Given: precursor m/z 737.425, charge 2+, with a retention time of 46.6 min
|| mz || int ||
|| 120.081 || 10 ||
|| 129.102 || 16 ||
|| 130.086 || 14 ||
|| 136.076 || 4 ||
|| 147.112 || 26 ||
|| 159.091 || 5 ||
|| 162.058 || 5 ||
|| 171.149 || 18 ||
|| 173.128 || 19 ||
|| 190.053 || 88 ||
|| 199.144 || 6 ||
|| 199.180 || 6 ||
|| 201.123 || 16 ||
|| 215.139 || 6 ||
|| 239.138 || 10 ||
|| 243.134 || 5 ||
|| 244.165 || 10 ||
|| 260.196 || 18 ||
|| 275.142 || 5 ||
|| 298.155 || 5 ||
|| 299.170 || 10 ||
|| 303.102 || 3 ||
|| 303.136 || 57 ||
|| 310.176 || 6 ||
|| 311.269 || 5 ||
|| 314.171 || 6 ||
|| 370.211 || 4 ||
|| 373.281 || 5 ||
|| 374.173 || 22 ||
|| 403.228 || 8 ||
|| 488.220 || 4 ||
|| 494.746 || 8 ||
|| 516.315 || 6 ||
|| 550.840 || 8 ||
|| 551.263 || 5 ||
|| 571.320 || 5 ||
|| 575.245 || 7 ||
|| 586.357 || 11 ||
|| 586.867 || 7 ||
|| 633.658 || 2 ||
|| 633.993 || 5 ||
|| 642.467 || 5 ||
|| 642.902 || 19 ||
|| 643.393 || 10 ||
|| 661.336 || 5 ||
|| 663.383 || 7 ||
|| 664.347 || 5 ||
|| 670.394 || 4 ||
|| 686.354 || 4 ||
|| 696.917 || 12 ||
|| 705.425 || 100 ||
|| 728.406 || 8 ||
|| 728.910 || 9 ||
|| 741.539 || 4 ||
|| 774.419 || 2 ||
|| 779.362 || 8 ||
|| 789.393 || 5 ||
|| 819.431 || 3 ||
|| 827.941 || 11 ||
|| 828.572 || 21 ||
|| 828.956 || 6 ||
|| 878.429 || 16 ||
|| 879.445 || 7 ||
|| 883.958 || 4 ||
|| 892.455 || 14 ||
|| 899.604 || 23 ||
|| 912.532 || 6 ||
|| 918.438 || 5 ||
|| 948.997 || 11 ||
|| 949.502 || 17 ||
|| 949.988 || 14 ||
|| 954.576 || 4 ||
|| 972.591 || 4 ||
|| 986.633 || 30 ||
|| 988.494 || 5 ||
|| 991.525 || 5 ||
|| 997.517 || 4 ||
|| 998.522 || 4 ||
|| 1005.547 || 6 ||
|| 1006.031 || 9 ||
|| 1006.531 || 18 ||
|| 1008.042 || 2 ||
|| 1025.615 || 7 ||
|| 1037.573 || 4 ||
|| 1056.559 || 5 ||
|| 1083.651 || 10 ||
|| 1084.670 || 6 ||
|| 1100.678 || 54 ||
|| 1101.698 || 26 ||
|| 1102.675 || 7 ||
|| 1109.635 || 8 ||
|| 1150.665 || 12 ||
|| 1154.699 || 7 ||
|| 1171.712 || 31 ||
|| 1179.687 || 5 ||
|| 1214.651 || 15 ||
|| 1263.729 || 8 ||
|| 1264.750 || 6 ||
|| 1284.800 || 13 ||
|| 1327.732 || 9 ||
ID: (ac)-M(ox)LANSASVRILIK
Match confidence: confident
Modified residues: acetylation on the N-terminus and oxidation on M1; Calculated mass: 1472.8385 Da; Explained intensity: 58%; Bond coverage: 12 of 12; Protein: Dihydropyrimidinase-related protein 5 (DPYSL5, Q9BPU6); Observed mass: 1472.835 Da; Order not fixed by the main ion series: none
Identified fragments: 147.11 (y(1) +K) | 260.20 (y(2) +I) | 373.28 (y(3) +L) | 642.47 (y(5) +RI) | 741.54 (y(6) +V) | 828.57 (y(7) +S) | 899.60 (y(8) +A) | 986.63 (y(9) +S) | 1100.68 (y(10) +N) | 550.84 (y(10)++) | 1171.71 (y(11) +A) | 586.36 (y(11)++) | 1284.80 (y(12) +L) | 642.90 (y(12)++) | 190.05 (b(1) +(ac)-M(ox)) | 303.14 (b(2) +L) | 374.17 (b(3) +A) | 488.22 (b(4) +N) | 575.25 (b(5) +S) | 988.49 (b(9)) | 494.75 (b(9)++) | 1214.65 (b(11) +IL) | 1327.73 (b(12) +I) | 129.10 (y(1)-H2O) | 130.09 (y(1)-NH3) | 1083.65 (y(10)-NH3) | 1154.70 (y(11)-NH3) | 239.14 (b(2)-CH4SO) | 310.18 (b(3)-CH4SO) | 1037.57 (b(10)-CH4SO) | 162.06 (a(1)) | 275.14 (a(2)) | 705.43 (p-CH4SO++) | 728.91 (p-NH3++) | 299.17 (internal LAN)

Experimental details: The sample analysed here came from Homo sapiens. Protease used: trypsin. Ions fragmented via HCD.